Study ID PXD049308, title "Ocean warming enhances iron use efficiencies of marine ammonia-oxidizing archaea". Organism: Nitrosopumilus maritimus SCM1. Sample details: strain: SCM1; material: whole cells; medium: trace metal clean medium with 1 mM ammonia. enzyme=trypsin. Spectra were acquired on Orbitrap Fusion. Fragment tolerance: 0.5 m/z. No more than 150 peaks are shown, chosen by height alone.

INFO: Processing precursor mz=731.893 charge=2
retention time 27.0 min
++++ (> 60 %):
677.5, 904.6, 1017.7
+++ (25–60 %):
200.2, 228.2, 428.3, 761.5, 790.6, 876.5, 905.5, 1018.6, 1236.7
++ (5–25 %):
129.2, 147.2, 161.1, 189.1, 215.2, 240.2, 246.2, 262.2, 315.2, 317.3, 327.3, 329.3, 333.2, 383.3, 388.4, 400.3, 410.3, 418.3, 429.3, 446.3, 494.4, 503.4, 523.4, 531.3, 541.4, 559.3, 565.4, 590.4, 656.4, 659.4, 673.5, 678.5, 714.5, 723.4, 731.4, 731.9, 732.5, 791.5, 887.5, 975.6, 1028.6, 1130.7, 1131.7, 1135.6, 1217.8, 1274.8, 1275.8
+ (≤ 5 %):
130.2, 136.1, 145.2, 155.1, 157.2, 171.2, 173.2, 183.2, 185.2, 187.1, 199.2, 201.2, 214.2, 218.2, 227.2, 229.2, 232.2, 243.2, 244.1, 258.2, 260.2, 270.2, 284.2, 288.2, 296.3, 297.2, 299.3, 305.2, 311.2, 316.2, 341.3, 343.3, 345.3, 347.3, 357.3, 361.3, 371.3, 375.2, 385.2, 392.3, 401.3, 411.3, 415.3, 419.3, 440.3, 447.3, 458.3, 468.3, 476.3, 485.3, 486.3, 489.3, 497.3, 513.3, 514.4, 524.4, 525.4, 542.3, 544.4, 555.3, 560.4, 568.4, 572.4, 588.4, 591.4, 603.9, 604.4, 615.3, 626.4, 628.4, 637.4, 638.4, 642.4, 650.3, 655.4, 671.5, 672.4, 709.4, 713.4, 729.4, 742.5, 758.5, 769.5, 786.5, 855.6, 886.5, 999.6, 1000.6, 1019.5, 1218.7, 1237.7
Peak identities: 147.2 y1 +K; 260.2 y2 +L; 317.3 y3 +G; 388.4 y4 +A; 503.4 y5 +D; 590.4 y6 +S; 677.5 y7 +S; 790.6 y8 +I; 904.6 y9 +N; 1017.7 y10 +I; 1130.7 y11 +I; 1217.8 y12 +S; 1274.8 y13 +G; 189.1 b2 +TS; 246.2 b3 +G; 333.2 b4 +S; 446.3 b5 +I; 559.3 b6 +I; 673.5 b7 +N; 786.5 b8 +I; 129.2 y1-H2O; 299.3 y3-H2O; 371.3 y4-NH3; 485.3 y5-H2O; 572.4 y6-H2O; 659.4 y7-H2O; 886.5 y9-H2O; 887.5 y9-NH3; 1000.6 y10-NH3; 171.2 b2-H2O; 228.2 b3-H2O; 315.2 b4-H2O; 428.3 b5-H2O; 541.4 b6-H2O; 655.4 b7-H2O; 656.4 b7-NH3; 769.5 b8-NH3; 855.6 b9-H2O; 161.1 a2; 218.2 a3; 305.2 a4; 418.3 a5; 429.3 b5-H2O 13C; 447.3 b5 13C; 591.4 y6 13C; 678.5 y7 13C; 791.5 y8 13C; 905.5 y9 13C; 1018.6 y10 13C; 1131.7 y11 13C; 1218.7 y12 13C; 1275.8 y13 13C
Rank 1: TSGSIINISSDAGLK (high)
Modified residues: none | Formula: C61H107N17O24 | Cleavages seen: 13 of 14 | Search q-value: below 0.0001 | Measured neutral mass: 1461.771 Da